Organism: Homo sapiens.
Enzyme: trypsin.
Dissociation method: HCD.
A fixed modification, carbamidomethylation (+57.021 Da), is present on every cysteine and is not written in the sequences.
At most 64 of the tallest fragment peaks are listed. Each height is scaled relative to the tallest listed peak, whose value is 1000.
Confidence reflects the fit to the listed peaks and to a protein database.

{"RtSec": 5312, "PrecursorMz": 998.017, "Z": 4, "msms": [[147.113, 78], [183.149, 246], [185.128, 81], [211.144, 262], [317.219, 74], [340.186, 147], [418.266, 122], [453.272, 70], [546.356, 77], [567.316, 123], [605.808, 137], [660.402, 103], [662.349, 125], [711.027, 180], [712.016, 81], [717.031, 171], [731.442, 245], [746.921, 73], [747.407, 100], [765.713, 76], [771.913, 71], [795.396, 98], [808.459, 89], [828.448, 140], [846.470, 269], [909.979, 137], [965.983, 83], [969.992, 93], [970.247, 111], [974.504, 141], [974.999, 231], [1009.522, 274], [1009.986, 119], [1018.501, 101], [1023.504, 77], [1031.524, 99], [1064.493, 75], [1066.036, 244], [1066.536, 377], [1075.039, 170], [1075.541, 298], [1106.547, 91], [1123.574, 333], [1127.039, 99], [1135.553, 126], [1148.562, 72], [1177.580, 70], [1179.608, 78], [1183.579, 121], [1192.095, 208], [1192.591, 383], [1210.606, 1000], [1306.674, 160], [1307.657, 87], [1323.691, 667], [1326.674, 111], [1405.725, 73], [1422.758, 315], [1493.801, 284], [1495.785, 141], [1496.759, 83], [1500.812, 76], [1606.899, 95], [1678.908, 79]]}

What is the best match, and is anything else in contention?
* IPLENLQIIRGNMYYENSYALAVLSNYDANKTGLK | 0.99

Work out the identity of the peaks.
{"y1": 147.113, "a2": 183.149, "int. AL": 185.128, "b2": 211.144, "y3": 317.219, "int. PLE": 340.186, "y4": 418.266, "b4": 453.272, "y5": 546.356, "b5": 567.316, "y11++": 605.808, "y6": 660.402, "y12++": 662.349, "y7": 731.442, "b13++": 746.921, "y14++": 747.407, "b7": 808.459, "b14++": 828.448, "y8": 846.470, "b15++": 909.979, "b16-NH3++": 965.983, "b16++": 974.504, "b16++ iso1": 974.999, "y9": 1009.522, "y27+++": 1023.504, "b17++": 1031.524, "b18-H2O++": 1066.036, "b18-NH3++": 1066.536, "b18++": 1075.039, "b18++ iso1": 1075.541, "y10-NH3": 1106.547, "y10": 1123.574, "y31+++": 1179.608, "b20-NH3++": 1183.579, "b20++": 1192.095, "y11-H2O": 1192.591, "y11": 1210.606, "y12-NH3": 1306.674, "y12": 1323.691, "y13-NH3": 1405.725, "y13": 1422.758, "y14": 1493.801, "y15": 1606.899}

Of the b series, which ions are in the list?
b2, b4, b5, b7, b13, b14, b15, b16, b17, b18 and b20.

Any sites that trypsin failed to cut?
The sequence shows 2: after R10 and K31.

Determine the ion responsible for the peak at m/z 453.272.
Assignment for m/z 453.272: b4, i.e. the first 4 residues (IPLE), charge 1+.